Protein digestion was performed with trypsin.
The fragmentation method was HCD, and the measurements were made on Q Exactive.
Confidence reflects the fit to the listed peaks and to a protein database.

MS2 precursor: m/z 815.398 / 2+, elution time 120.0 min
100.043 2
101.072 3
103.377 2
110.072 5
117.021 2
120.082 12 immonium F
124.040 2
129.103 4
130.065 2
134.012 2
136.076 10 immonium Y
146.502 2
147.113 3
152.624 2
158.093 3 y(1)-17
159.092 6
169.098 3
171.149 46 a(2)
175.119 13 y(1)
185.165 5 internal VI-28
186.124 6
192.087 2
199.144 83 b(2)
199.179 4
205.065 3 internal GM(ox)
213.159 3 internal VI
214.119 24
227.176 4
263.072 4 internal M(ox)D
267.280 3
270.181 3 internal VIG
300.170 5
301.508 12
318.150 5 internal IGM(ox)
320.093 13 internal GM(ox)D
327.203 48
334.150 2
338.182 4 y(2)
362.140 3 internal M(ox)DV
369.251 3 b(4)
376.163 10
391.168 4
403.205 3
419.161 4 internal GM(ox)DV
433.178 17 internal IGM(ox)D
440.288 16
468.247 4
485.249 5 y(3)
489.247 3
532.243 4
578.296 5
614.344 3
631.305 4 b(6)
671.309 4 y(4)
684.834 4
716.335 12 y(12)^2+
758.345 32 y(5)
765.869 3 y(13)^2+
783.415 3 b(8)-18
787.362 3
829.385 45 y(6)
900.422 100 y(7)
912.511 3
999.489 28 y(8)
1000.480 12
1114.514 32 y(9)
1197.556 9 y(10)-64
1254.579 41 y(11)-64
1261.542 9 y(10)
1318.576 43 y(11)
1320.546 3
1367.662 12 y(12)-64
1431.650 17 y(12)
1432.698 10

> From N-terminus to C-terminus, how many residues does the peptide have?
Residues: 14.

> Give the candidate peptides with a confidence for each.
VVIGM(ox)DVAASE(cam)FYR
How sure: 0.90